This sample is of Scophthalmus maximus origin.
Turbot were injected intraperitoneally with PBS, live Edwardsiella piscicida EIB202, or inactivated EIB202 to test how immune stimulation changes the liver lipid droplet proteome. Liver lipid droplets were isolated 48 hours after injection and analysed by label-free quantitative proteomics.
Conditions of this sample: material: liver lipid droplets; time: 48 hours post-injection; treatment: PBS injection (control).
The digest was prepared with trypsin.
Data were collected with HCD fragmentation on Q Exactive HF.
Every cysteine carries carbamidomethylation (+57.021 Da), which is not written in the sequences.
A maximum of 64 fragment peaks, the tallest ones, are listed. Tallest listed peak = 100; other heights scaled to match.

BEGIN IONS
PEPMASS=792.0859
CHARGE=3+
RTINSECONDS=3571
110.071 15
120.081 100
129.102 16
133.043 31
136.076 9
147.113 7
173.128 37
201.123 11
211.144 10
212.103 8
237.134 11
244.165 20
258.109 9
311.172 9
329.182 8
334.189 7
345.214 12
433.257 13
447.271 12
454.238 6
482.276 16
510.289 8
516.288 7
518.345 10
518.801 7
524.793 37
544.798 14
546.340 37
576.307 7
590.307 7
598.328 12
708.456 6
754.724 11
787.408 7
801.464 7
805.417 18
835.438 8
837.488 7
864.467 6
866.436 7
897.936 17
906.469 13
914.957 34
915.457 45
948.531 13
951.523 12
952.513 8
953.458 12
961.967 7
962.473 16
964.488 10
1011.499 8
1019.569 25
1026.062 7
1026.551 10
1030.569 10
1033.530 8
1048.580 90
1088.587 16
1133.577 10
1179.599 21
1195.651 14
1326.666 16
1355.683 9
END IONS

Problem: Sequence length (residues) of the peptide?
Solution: 21 residues in total.

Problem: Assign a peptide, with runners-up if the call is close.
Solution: IPVHVPTGFACFPNELIHTPK (99%)

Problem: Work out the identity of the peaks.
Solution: 120.081 [imm F] | 1048.580 [y9+] | 915.457 [y16++ isotope] | 546.340 [b5+] | 524.793 [y9++] | 914.957 [y16++] | 133.043 [imm C(cam)] | 1019.569 [b10+] | 1179.599 [b11+] | 244.165 [y2+] | 1326.666 [b12+] | 482.276 [y4+] | 129.102 [y1-H2O+] | 110.071 [imm H] | 1195.651 [y10+] | 948.531 [b9+] | 433.257 [int(PVHV)] | 951.523 [y8+] | 345.214 [y3+] | 447.271 [b4+] | 598.328 [y10++] | 237.134 [int(VH)] | 518.345 [a5+] | 964.488 [y17++] | 211.144 [b2+] | 1030.569 [y9-H2O+] | 1355.683 [y11+] | 212.103 [int(PN)] | 510.289 [b10++] | 334.189 [int(PVH)] | 801.464 [b8+] | 590.307 [b11++] | 837.488 [y7+] | 147.113 [y1+] | 866.436 [y15++] | 516.288 [y9-NH3++]